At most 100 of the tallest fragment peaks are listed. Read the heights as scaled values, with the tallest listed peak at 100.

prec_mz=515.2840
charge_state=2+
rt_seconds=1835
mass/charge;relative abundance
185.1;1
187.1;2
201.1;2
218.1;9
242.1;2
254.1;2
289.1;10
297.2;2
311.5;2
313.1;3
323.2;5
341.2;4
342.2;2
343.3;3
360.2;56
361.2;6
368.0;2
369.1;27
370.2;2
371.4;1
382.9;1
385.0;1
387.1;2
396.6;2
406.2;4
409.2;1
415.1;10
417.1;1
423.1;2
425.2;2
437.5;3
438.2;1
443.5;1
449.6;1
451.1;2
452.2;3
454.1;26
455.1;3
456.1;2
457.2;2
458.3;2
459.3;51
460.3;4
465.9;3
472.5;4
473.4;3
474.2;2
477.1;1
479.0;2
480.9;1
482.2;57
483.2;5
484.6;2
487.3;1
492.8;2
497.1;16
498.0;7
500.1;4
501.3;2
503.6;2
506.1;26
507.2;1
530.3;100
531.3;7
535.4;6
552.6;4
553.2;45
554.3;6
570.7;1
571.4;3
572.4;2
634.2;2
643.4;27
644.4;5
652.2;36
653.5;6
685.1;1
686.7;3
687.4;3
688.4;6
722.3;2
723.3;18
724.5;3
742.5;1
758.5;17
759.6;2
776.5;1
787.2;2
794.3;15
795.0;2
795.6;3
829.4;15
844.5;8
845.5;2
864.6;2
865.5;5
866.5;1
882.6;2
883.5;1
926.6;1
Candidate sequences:
  EAADLAVAAAK - almost certain, 99%
Formula: C44H76N12O16
Bond coverage: 8 of 10
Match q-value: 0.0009
Measured neutral mass: 1028.553 Da
Order taken from the database: E1-A2, A10-K11
Identified fragments:
mz,ion
218.1,y2
254.1,b3-H2O
289.1,y3
360.2,y4
361.2,y4 isotope
369.1,b4-H2O
370.2,b4-H2O isotope
415.1,y9++
459.3,y5
460.3,y5 isotope
482.2,b5-H2O
483.2,b5-H2O isotope
500.1,b5
501.3,b5 isotope
506.1,p-H2O++
530.3,y6
531.3,y6 isotope
553.2,b6-H2O
554.3,b6-H2O isotope
643.4,y7
644.4,y7 isotope
723.3,b8-H2O
724.5,b8-H2O isotope
758.5,y8
759.6,y8 isotope
794.3,b9-H2O
829.4,y9

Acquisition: Material from Granulicella sp. was analysed. The study tests how manganese, the trace element that best enhanced growth, changes the cytosolic proteome of two Acidobacteria strains (Granulicella sp. 5B5 and WH15) isolated from decaying wood. Cultures grown in PSYL5 medium with MnCl2 or without trace elements were harvested at day 4 in triplicate, and protein lanes were cut into gel slices for LC-MS/MS. Sample conditions: strain: WH15; genome: CP042596; material: cells (cytosolic protein extract); time: day 4 of growth; medium: PSYL5 medium. Proteins were cut into peptides with trypsin. MS2 spectra: CID, acquired on LTQ Orbitrap Velos. The fragment scans are low resolution (about ±0.5 m/z).